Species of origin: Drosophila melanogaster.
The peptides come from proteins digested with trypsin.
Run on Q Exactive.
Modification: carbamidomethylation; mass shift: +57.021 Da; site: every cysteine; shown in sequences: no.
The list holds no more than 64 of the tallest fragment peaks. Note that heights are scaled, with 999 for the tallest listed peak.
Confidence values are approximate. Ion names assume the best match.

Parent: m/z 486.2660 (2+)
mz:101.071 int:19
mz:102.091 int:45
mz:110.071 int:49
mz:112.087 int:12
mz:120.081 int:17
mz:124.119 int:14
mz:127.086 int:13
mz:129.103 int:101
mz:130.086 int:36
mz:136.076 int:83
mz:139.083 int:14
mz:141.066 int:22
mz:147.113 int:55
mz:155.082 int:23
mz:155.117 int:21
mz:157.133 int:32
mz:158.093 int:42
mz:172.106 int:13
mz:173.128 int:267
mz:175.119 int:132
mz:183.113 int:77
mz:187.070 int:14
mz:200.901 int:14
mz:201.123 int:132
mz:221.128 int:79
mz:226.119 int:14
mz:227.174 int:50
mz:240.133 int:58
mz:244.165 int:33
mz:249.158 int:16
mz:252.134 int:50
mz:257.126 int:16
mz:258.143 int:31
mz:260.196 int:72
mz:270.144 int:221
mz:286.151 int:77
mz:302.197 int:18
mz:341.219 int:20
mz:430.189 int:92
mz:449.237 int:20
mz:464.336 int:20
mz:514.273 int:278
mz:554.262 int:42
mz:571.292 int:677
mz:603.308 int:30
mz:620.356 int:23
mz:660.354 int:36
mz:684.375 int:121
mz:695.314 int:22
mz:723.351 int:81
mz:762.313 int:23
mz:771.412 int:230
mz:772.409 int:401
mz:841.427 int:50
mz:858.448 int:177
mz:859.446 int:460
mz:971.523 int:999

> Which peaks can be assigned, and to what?
175.119,y1
514.273,y4
571.292,y5
286.151,y5^2
684.375,y6
771.412,y7
858.448,y8
201.123,b2
158.093,y1-NH3
554.262,y5-NH3
183.113,b2-H2O
270.144,b3-H2O
173.128,a2
971.523,precursor
127.086,GP-CO internal
155.082,GP internal
240.133,SLG-H2O internal
258.143,SLG internal
101.071,immonium Q
112.087,immonium R-NH3

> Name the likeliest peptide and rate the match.
ISSLGPNQR
Posterior probability: 99%

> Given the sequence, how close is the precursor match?
The calculated m/z is 486.2671, so the error is -2.2 ppm.